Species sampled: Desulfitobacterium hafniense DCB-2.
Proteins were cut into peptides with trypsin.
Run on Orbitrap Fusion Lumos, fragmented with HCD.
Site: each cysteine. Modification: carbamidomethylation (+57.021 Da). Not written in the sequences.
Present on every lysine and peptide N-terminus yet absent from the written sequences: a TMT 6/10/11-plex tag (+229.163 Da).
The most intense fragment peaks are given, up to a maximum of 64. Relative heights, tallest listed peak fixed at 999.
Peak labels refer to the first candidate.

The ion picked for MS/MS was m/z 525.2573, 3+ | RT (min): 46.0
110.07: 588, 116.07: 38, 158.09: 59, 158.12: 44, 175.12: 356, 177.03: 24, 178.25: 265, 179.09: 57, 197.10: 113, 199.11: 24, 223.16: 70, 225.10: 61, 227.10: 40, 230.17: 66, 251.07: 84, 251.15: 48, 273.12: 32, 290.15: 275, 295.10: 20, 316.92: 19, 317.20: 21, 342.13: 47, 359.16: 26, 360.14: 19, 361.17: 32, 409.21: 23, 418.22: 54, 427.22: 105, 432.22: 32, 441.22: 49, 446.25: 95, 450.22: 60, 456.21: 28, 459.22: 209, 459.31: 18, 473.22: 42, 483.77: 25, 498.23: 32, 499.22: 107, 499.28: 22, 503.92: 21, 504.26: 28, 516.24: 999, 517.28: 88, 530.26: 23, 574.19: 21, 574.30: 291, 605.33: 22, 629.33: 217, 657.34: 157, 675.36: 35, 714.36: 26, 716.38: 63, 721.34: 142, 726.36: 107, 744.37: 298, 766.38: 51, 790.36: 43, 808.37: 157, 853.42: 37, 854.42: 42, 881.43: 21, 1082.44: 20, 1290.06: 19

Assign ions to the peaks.
175.12 [y1 +R]; 290.15 [y2 +D]; 516.24 [y4 +PE]; 629.33 [y5 +I]; 766.38 [y6 +H]; 853.42 [y7 +S]; 317.20 [b1 +S]; 446.25 [b2 +Q[Deamidated]]; 517.28 [b3 +A]; 574.30 [b4 +G]; 721.34 [b5 +M[Oxidation]]; 808.37 [b6 +S]; 473.22 [b7^2 +H]; 158.09 [y1-NH3]; 273.12 [y2-NH3]; 498.23 [y4-H2O]; 499.22 [y4-NH3]; 499.28 [b3-H2O]; 657.34 [b5-CH4SO]; 744.37 [b6-CH4SO]; 790.36 [b6-H2O]; 881.43 [b7-CH4SO]; 503.92 [precursor-CH4SO^3]; 197.10 [int SH-CO]; 199.11 [int PE-CO]; 223.16 [int HI-CO]; 225.10 [int SH]; 227.10 [int PE]; 251.15 [int HI]; 342.13 [int PED]; 110.07 [imm H]; 230.17 [whole tag]; 504.26 [precursor-CH4SO^3 13C]

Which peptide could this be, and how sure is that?
- SQ[Deamidated]AGM[Oxidation]SHIPEDR (0.99)

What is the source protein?
ABC transporter related (Dhaf_2258, B8FSS8), residues 332 to 343.

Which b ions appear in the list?
b1, b2, b3, b4, b5, b6 and b7.